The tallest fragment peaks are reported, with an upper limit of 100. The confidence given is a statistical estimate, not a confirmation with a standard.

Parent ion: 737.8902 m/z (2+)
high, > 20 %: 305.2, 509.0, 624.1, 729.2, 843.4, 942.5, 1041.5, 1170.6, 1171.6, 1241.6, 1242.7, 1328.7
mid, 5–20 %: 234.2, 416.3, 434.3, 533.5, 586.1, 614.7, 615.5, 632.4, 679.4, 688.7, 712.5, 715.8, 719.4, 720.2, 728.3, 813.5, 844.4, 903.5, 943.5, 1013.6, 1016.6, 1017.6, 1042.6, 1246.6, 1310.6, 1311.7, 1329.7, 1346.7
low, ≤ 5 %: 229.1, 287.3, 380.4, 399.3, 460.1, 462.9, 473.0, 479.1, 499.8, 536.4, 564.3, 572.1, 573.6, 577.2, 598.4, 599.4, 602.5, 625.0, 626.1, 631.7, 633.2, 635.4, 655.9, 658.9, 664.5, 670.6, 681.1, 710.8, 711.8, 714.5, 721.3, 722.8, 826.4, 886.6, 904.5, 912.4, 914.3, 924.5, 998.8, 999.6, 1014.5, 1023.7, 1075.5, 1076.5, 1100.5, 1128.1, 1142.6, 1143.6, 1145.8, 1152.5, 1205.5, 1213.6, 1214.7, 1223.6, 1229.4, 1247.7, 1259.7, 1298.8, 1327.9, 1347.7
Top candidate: VETEIRDVVEASK
Chance of being right: 99%
PTMs: none | Formula: C62H107N17O24 | Precursor neutral mass: 1473.766 Da | Residues whose order the peaks leave open: V1-E2, T3-E4
Peak assignments: y11++ (624.1), b10+ (1170.6), b11+ (1241.6), b9+ (1041.5), b8+ (942.5), b7+ (843.4), b10+ isotope (1171.6), b12+ (1328.7), y9++ (509.0), b11+ isotope (1242.7), p-H2O++ (729.2), y3+ (305.2), b9+ isotope (1042.6), y6+ (632.4), y4+ (434.3), b12+ isotope (1329.7), b12-H2O+ (1310.6), a9+ (1013.6), y2+ (234.2), y4-H2O+ (416.3), b8+ isotope (943.5), y9+ (1016.6), b7+ isotope (844.4), b6+ (728.3), y5+ (533.5), y11+ (1246.6), y8+ (903.5), y9+ isotope (1017.6), a10+ (1142.6), y11+ isotope (1247.7), y6+ isotope (633.2), y3-H2O+ (287.3), b11-H2O+ (1223.6), y8+ isotope (904.5), b2+ (229.1), b7-NH3+ (826.4), y8-NH3+ (886.6), b8-H2O+ (924.5)

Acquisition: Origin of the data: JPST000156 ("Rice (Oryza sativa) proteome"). Taxonomy: Oryza sativa. The sample: material: undifferentiated cultured cells; extract: tryptic digest. Cleavage enzyme: trypsin. Tandem mass spectra were obtained on LTQ Orbitrap. MS2 resolution: low (0.5 m/z tolerance).